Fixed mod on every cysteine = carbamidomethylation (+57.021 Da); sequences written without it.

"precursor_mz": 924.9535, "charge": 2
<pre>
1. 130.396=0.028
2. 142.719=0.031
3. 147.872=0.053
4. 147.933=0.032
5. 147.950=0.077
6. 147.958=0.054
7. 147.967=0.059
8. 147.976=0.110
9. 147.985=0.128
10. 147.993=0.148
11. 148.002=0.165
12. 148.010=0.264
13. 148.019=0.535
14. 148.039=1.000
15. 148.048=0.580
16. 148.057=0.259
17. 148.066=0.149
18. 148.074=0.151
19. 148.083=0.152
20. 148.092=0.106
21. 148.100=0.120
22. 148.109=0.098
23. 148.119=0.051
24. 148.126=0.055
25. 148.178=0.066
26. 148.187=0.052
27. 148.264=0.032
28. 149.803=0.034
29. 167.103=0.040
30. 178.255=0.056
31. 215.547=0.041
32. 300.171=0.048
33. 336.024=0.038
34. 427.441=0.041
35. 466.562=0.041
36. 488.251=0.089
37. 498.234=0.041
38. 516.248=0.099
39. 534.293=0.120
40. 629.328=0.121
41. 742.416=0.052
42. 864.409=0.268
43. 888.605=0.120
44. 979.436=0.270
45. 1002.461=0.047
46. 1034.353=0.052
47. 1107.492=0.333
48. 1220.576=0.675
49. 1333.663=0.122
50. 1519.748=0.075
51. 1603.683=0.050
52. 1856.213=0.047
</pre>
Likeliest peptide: LTDWILQDGSADTFTR[+10.0083]
ID confidence: high
Mods: a heavy SILAC label on R16
Molecular formula: C75[13C]6H123N17[15N]4O28
Calculated monoisotopic mass: 1847.8929 Da
Precursor error: -0.3 ppm
Share of listed intensity explained: 30%
Bond coverage: 7 of 15
Protein match: Antigen peptide transporter 1 (TAP1, Q03518)
Protein positions: 211-226
Stretches of unproven order: L1-D3, G9-D12, T13-R16
Ion assignments: y11 at 1220.576, y10 at 1107.492, y9 at 979.436, y8 at 864.409, y12 at 1333.663, b5 at 629.328, y4 at 534.293, b4 at 516.248, a4 at 488.251, y13 at 1519.748, b6 at 742.416, b4-H2O at 498.234

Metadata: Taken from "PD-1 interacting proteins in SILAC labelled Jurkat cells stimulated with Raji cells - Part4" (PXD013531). Material from Homo sapiens was analysed. Sample conditions: strain: Jurkat T cells with heavy-labelled Raji B cells; material: PD-1-OST affinity-purified complexes from cell lysate; extract: Strep-Tactin affinity purification. Digestion: trypsin. MS/MS acquired on Orbitrap Fusion Lumos. Note that fragments of known charge are reported as if singly charged.